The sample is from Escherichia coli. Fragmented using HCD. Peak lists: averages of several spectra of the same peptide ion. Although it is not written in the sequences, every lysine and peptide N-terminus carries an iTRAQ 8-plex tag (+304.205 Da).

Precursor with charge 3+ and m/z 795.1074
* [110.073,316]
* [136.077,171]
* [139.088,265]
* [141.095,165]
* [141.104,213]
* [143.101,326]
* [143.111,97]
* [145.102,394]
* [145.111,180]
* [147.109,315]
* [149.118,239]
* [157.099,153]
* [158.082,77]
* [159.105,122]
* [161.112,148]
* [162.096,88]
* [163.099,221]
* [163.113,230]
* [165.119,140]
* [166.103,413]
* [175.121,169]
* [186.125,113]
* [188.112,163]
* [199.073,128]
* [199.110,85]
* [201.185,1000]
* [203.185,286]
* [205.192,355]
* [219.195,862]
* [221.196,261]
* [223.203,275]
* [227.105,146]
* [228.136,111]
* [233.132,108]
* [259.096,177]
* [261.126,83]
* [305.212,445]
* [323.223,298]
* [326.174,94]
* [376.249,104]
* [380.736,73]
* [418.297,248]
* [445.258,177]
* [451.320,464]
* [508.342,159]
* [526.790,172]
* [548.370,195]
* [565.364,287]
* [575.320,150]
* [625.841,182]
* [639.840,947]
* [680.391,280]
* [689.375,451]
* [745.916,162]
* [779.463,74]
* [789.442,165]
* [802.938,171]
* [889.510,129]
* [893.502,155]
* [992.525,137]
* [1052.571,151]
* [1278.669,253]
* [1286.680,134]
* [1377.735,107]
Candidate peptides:
  ALRDEYPEVLNVDNK (prob. 0.99)
Mods: only the fixed ones
Calculated monoisotopic mass: 2382.3004 Da
Share of listed intensity explained: 37%
Bond coverage: 13 of 14
Protein's organism: Escherichia coli
Residues whose order the peaks leave open: L2-R3
Assigned peaks: 451.320 (y1), 565.364 (y2), 680.391 (y3), 779.463 (y4), 893.502 (y5), 376.249 (b1), 323.223 (b3 2+), 380.736 (b4 2+), 889.510 (b5), 445.258 (b5 2+), 1052.571 (b6), 526.790 (b6 2+), 575.320 (b7 2+), 1278.669 (b8), 639.840 (b8 2+), 1377.735 (b9), 689.375 (b9 2+), 745.916 (b10 2+), 802.938 (b11 2+), 789.442 (precursor-NH3 3+), 326.174 (int. PEV), 136.077 (Imm-Y), 305.212 (intact tag)